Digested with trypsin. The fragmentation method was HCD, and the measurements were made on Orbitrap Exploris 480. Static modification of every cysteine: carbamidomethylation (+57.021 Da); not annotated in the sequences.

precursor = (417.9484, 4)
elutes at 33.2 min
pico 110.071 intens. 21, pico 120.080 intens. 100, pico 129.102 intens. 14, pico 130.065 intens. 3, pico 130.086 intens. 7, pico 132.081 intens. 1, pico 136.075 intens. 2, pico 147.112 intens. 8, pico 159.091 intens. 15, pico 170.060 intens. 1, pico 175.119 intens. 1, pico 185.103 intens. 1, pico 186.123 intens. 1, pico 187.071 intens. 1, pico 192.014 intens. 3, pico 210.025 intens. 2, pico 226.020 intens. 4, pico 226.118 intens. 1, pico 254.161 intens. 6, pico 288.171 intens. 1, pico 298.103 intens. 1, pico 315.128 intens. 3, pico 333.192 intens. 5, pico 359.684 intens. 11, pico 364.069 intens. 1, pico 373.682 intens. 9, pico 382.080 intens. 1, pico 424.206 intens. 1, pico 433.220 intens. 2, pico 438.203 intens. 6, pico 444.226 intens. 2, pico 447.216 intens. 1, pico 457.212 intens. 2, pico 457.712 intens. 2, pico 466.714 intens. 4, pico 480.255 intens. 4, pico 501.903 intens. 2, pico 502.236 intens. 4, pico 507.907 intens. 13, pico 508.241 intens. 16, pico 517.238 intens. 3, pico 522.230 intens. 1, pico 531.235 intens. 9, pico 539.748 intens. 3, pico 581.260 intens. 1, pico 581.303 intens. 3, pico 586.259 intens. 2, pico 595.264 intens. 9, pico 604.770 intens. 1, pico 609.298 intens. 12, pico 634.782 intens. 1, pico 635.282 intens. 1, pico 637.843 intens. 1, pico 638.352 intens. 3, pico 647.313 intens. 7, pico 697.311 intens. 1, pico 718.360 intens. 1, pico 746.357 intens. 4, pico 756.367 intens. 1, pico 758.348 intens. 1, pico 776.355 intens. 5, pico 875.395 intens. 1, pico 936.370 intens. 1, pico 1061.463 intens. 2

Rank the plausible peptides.
FPRPEEHEGEQWK
Confidence in the match: firm, 99%

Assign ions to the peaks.
110.071: imm(H), 120.080: imm(F), 129.102: y1-H2O, 130.086: y1-NH3, 147.112: y1, 159.091: imm(W), 187.071: EG internal, 254.161: PR internal, 315.128: GEQ internal, 333.192: y2, 444.226: y3-NH3, 447.216: b7^2+, 457.212: y7^2+, 457.712: y7^2+ iso1, 480.255: PRPE internal, 507.907: y12^3+, 508.241: y12^3+ iso1, 586.259: y9^2+, 604.770: b10^2+, 609.298: PRPEE internal, 634.782: y10^2+, 635.282: y10^2+ iso1, 647.313: y5, 746.357: PRPEEH internal, 756.367: b6, 758.348: y6-H2O, 776.355: y6